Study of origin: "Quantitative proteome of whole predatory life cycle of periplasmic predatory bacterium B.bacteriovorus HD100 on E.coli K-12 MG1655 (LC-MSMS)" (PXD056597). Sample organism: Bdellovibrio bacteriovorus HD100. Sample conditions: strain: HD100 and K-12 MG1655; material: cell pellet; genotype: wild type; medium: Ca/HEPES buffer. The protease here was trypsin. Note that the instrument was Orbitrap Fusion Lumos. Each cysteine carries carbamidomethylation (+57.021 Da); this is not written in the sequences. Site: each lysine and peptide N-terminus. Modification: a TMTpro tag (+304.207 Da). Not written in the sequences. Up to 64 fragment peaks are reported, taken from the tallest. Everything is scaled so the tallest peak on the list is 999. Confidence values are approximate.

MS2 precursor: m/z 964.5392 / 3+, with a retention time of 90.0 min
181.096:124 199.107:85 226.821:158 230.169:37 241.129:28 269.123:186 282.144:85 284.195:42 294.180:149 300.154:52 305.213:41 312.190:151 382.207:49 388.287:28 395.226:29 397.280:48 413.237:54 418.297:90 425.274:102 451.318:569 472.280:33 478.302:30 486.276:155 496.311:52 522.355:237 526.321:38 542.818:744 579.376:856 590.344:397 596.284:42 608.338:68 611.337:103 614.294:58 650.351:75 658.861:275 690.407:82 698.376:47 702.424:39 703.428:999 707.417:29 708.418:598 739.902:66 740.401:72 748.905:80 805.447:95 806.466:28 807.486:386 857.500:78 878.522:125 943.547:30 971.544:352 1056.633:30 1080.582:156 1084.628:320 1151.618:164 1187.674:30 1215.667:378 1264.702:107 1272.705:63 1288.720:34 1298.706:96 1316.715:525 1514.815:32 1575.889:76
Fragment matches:
451.318,y1 +K
522.355,y2 +A
579.376,y3 +G
708.418,y4 +E
807.486,y5 +V
878.522,y6 +A
1080.582,y8 +DS
1151.618,y9 +A
1264.702,y10 +L
1575.889,y13 +PTI
418.297,b1 +L
590.344,b3 +GD
703.428,b4 +L
857.500,b6 +PG
971.544,b7 +N
1084.628,b8 +L
1215.667,b9 +M
1316.715,b10 +T
1514.815,b12 +PT
690.407,y4-H2O
1298.706,b10-H2O
943.547,a7
1056.633,a8
1187.674,a9
1288.720,a10
181.096,int TP-H2O
199.107,int TP
269.123,int PGN
282.144,int TPT-H2O
294.180,int PTI-H2O
300.154,int TPT
312.190,int PTI
382.207,int LPGN
413.237,int TPTI
425.274,int PTIL
496.311,int PTILA
611.337,int PTILAD
614.294,int PGNLMT
305.213,intact tag
Candidate: LGDLPGNLMTPTILADSAVEGAK
Estimated confidence: 99%
Mods: only the fixed ones | Precursor error: -0.5 ppm | Matched intensity: 77% | Species: Bdellovibrio bacteriovorus | Precursor neutral mass: 2890.596 Da | Residues the ladder does not order: G2-D3, P5-G6, P11-T12, D16-S17